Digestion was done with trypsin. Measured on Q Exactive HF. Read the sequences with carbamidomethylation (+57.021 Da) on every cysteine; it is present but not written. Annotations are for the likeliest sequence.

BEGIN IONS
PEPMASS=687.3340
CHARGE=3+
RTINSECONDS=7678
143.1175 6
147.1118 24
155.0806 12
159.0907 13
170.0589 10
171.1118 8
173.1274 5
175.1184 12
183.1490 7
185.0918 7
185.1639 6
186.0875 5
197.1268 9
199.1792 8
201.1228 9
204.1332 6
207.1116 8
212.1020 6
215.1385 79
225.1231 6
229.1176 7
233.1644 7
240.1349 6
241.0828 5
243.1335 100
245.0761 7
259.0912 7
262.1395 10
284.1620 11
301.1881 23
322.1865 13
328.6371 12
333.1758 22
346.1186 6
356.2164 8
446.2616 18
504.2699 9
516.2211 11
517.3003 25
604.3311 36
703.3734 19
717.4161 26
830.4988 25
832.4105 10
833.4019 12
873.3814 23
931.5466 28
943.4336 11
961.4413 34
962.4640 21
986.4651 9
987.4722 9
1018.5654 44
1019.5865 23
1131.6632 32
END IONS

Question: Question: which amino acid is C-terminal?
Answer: K = lysine.

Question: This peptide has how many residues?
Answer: Its length is 18 residues.

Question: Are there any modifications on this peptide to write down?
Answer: No.

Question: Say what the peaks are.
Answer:
ion	m/z
y1	147.11
y4	504.27
y6	703.37
y7	832.41
y8	961.44
b2	171.11
b5	516.22
b8	873.38
b9	986.47
y8-H2O	943.43
a2	143.12
b9 isotope	987.47

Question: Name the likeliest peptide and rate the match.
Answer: LGCGQVEELIEEAQDELK (very high, 99%)

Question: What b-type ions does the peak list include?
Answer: b2, b5, b8 and b9.

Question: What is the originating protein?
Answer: Uncharacterized protein (LOC100526984, C6T2Y2), residues 81 to 98.